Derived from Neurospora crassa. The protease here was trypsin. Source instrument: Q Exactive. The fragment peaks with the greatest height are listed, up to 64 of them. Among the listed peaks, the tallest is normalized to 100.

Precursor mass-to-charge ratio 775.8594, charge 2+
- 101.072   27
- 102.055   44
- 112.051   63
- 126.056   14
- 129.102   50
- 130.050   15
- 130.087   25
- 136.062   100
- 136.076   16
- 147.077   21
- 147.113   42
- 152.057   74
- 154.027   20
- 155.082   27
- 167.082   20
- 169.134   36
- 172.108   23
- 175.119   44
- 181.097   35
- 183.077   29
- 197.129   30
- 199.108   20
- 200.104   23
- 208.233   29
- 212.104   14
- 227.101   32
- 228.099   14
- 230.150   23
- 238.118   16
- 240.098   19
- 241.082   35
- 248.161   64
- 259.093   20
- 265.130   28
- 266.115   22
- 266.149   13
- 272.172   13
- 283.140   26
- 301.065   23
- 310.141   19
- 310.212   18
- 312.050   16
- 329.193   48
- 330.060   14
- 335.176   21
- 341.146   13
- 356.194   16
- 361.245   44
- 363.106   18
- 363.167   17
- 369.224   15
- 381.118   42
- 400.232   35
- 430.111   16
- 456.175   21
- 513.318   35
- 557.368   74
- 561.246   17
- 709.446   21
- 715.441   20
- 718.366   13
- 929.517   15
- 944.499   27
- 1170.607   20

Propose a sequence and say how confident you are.
* QAT(ph)PENDSAPVLTK, probability 99%

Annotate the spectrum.
* 147.11 = y1+
* 248.16 = y2+
* 361.25 = y3+
* 557.37 = y5+
* 715.44 = y7+
* 944.50 = y9+
* 1170.61 = y11+
* 200.10 = b2+
* 381.12 = b3+
* 129.10 = y1-H2O+
* 130.09 = y1-NH3+
* 230.15 = y2-H2O+
* 183.08 = b2-NH3+
* 283.14 = b3-H3PO4+
* 363.11 = b3-H2O+
* 101.07 = a1+
* 172.11 = a2+
* 310.21 = internal-PVL
* 341.15 = internal-PEN
* 456.18 = internal-PEND
* 102.06 = Imm-E

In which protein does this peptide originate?
Uncharacterized protein (NCU02875, Q7SHM9), residues 233 to 246.

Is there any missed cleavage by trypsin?
Zero missed sites.

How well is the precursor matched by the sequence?
We calculate m/z 775.8585, so the error is +1.1 ppm.

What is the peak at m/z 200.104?
mz=200.104; ion=b2+; description=the first 2 residues (QA), charge 1+